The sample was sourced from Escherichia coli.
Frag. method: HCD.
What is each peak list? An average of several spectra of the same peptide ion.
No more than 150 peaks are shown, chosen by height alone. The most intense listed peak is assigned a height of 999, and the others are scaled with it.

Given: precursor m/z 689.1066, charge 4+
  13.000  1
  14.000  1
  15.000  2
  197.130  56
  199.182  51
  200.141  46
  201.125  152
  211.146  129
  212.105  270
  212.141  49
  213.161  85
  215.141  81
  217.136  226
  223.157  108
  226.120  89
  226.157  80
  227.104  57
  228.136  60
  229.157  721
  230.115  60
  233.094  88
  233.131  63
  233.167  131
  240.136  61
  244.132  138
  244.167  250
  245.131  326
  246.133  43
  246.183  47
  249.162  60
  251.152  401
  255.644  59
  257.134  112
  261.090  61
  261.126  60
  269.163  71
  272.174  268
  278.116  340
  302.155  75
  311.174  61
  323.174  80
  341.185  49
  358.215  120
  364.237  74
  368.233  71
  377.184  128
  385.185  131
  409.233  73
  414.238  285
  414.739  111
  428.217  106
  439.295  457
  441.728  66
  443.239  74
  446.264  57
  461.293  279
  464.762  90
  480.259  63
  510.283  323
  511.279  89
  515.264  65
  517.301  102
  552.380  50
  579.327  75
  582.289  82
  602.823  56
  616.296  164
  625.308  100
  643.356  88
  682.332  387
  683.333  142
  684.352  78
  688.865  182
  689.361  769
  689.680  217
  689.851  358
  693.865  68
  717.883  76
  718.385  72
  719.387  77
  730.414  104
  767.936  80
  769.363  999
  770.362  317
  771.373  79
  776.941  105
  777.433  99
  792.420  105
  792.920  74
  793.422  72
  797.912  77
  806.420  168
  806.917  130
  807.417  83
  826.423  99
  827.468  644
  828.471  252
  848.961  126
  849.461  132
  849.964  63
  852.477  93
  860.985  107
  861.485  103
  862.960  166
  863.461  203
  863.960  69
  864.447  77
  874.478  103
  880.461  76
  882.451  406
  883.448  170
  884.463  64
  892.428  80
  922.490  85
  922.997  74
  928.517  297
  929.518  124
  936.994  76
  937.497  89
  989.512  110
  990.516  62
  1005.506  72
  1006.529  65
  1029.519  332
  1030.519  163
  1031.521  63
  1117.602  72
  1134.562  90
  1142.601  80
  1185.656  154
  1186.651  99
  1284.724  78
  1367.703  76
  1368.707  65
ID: YNVLLRDDKSYPFIFLSGDTHPR
P(correct): 99%
Intensity explained: 35%; Protein match: UvrABC system protein C (uvrC, P0A8G0); Residues: 92-114; Organism: Escherichia coli
Peak identities: y2 = 272.174, y3 = 409.233, y4 = 510.283, y4++ = 255.644, y5 = 625.308, y6 = 682.332, y7 = 769.363, y7++ = 385.185, y8 = 882.451, y8++ = 441.728, y9 = 1029.519, y9++ = 515.264, y10 = 1142.601, y12++ = 693.865, b2 = 278.116, b3 = 377.184, b7 = 874.478, b8 = 989.512, b9 = 1117.602, b10++ = 602.823, b11 = 1367.703, b11++ = 684.352, b13++ = 806.420, b14++ = 862.960, b2-NH3 = 261.090, PFI internal = 358.215, y4 13C = 511.279, y6 13C = 683.333, y7 13C = 770.362, y7 13C2 = 771.373, b13++ 13C = 806.917, b13++ 13C2 = 807.417, b14++ 13C = 863.461, b14++ 13C2 = 863.960, b14++ 13C3 = 864.447, y8 13C = 883.448, y8 13C2 = 884.463, b8 13C = 990.516, y9 13C = 1030.519, y9 13C2 = 1031.521, b11 13C = 1368.707